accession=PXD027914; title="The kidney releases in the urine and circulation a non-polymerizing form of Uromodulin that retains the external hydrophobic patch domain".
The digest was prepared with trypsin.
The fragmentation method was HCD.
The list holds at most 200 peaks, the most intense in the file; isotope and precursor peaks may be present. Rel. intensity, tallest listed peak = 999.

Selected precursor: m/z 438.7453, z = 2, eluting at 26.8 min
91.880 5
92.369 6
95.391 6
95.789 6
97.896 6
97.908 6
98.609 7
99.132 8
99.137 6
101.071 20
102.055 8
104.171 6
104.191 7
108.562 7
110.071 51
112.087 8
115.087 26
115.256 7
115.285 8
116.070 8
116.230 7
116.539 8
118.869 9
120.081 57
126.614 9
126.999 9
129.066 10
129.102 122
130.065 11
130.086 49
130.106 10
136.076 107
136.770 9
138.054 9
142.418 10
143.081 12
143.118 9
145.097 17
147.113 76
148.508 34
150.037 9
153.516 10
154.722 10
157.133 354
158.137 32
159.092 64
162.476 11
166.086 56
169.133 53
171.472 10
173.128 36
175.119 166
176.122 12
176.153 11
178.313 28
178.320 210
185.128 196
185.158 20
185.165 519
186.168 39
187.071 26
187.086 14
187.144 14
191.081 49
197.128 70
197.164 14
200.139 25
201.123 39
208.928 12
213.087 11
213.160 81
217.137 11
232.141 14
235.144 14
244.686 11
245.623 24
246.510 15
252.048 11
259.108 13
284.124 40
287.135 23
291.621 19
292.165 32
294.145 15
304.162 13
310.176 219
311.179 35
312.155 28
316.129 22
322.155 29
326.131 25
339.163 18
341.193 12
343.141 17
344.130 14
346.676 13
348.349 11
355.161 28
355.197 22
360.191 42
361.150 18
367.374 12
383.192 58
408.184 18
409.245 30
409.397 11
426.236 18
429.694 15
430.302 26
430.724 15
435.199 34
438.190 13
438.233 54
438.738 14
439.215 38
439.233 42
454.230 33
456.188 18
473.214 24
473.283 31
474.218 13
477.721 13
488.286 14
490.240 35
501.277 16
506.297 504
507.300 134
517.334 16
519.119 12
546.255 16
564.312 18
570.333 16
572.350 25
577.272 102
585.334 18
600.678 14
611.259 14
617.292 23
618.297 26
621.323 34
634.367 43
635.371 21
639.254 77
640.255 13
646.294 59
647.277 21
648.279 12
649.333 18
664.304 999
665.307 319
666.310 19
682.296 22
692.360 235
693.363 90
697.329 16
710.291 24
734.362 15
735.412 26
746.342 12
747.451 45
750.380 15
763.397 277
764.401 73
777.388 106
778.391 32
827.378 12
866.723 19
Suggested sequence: LAADPVYK
Posterior probability: 0.99
Monoisotopic mass: 875.4753 Da
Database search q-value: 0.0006
Neutral mass: 875.476 Da
Peak assignments: y4 506.297, a2 157.133, y7 763.397, y6 692.360, y2 310.176, b2 185.128, y4 isotope 507.300, y1-H2O 129.102, immonium Y 136.076, y6 isotope 693.363, y1 147.113, y7 isotope 764.401, ADPV internal 383.192, y1-NH3 130.086, PVY internal 360.191, ADP internal 284.124, y2 isotope 311.179, y5 621.323, y2-H2O 292.165, a2 isotope 158.137, y3 409.245, DPV internal 312.155, AADP internal 355.161, y4-H2O 488.286, y1-H2O isotope 130.106